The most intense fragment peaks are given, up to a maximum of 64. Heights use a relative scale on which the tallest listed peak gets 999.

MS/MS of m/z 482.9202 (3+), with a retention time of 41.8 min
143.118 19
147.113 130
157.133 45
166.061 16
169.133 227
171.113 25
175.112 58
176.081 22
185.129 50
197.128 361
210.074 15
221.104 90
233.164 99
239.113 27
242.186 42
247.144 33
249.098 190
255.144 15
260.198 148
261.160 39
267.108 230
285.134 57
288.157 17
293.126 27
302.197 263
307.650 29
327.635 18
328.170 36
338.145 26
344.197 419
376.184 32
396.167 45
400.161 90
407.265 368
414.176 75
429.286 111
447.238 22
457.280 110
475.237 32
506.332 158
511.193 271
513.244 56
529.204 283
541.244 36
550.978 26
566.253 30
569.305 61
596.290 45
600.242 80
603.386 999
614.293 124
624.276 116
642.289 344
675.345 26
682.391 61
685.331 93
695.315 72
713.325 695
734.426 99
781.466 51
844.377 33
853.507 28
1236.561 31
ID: EHFDLAMPVFLK (confident)
Mods: none | Chemical formula: C69H103N15O17S | Monoisotopic mass: 1445.7377 Da | Error: +0.7 ppm | Intensity explained: 86% | Cleavages seen: 10 of 11 | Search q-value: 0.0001 | Protein: Expansin-A4 (EXPA4, O48818) | Taxon: Arabidopsis thaliana | Precursor neutral mass: 1445.739 Da
Peak labels:
147.11  y(1)
157.13  int(LA-CO)
169.13  int(PV-CO)
185.13  int(LA)
197.13  int(PV)
233.16  int(FL-CO)
239.11  a(2)
242.19  y(2)-H2O
247.14  int(VF)
249.10  b(2)-H2O
260.20  y(2)
261.16  int(FL)
267.11  b(2)
285.13  int(HF)
302.20  y(5)++
328.17  int(MPV)
344.20  int(PVF)
376.18  int(FDL)
396.17  b(3)-H2O
400.16  int(HFD)
407.27  y(3)
414.18  b(3)
457.28  int(PVFL)
475.24  int(MPVF)
506.33  y(4)
511.19  b(4)-H2O
513.24  int(HFDL)
529.20  b(4)
603.39  y(5)
614.29  a(5)
624.28  b(5)-H2O
642.29  b(5)
685.33  a(6)
695.32  b(6)-H2O
713.33  b(6)
734.43  y(6)

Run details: Derived from Arabidopsis thaliana. Recorded for this sample: strain: PSB-D; material: cell suspension culture. enzyme=trypsin. MS/MS acquired on Q Exactive.